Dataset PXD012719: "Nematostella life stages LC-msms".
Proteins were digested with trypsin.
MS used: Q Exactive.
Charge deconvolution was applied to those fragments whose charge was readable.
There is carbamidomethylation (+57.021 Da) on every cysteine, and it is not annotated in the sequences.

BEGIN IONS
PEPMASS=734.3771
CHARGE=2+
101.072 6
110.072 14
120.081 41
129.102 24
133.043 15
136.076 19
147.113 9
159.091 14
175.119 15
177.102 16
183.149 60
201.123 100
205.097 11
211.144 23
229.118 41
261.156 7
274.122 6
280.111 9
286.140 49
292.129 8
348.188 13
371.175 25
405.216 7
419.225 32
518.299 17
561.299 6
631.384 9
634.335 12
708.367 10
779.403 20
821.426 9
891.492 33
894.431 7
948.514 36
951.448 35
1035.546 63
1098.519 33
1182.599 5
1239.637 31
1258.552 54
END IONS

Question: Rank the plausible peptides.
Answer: DIGFSGPYLVASNK (prob. 99%)

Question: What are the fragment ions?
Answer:
mz,ion
120.081,imm(F)
129.102,y1-H2O
136.076,imm(Y)
147.113,y1
177.102,int GF-CO
201.123,a2
205.097,int GF
229.118,b2
261.156,y2
286.140,b3
292.129,int GFS
348.188,y3
405.216,int IGFS
419.225,y4
891.492,y8
948.514,y9
1035.546,y10
1239.637,y12

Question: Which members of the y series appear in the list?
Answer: y1, y2, y3, y4, y8, y9, y10 and y12.

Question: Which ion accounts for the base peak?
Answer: m/z: 201.123 | Ion: a2 | Description: the first 2 residues (DI), charge 1+, minus CO

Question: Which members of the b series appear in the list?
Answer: b2 and b3.

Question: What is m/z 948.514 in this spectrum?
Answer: Peak m/z 948.514 -> y9: the last 9 residues (GPYLVASNK), charge 1+.